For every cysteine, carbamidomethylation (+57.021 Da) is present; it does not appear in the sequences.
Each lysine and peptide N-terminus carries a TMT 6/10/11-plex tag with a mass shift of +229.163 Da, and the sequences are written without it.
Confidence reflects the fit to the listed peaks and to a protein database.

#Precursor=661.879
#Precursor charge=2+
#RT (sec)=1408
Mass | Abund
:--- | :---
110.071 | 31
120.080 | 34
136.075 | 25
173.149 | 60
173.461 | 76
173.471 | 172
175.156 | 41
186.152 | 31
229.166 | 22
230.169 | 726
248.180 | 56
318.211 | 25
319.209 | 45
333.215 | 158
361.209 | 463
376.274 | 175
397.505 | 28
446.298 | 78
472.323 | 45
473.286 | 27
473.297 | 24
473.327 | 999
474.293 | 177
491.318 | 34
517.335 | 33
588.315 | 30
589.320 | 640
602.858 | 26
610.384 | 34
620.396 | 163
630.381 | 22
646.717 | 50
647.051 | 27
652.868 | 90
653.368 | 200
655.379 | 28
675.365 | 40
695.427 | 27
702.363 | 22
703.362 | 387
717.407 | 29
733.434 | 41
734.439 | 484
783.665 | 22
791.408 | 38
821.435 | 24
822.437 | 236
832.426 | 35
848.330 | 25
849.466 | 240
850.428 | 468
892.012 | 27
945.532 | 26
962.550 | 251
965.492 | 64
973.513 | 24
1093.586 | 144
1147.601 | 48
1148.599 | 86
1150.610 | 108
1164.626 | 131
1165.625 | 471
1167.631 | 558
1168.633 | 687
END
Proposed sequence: MIDNFPK [0.99]
PTMs: only the fixed ones | Molecular formula: C55[13C]8H101N11[15N]2O15S | Calculated mass: 1321.7470 Da | Intensity explained: 63% | Backbone bonds with an ion: 6 of 6 | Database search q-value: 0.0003 | Protein match: Citrate synthase (CTHT_0010810, G0S0Q0) | Position in protein: 157-163 | Organism: Chaetomium thermophilum | Measured neutral mass: 1321.743 Da | Residues whose order the peaks leave open: none
What each peak is:
m/z 120.080: imm(F)
m/z 230.169: intact tag
m/z 333.215: a1
m/z 361.209: b1
m/z 376.274: y1
m/z 446.298: a2
m/z 473.327: y2
m/z 474.293: b2
m/z 589.320: b3
m/z 620.396: y3
m/z 652.868: p-H2O++
m/z 653.368: p-NH3++
m/z 675.365: a4
m/z 703.362: b4
m/z 717.407: y4-NH3
m/z 734.439: y4
m/z 822.437: a5
m/z 832.426: b5-H2O
m/z 849.466: y5
m/z 850.428: b5
m/z 962.550: y6

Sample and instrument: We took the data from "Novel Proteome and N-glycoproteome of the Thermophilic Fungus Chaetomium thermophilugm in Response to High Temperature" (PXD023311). Organism of origin: Thermochaetoides thermophila. Sample conditions: strain: CGMCC 3.17990; material: mycelium; medium: CCM medium; time: 3 days growth; temperature: 30, 50 and 55 °C mixed in one TMT set; fraction: 11. enzyme=trypsin. Mass spectrometer Q Exactive Plus, fragmentation HCD.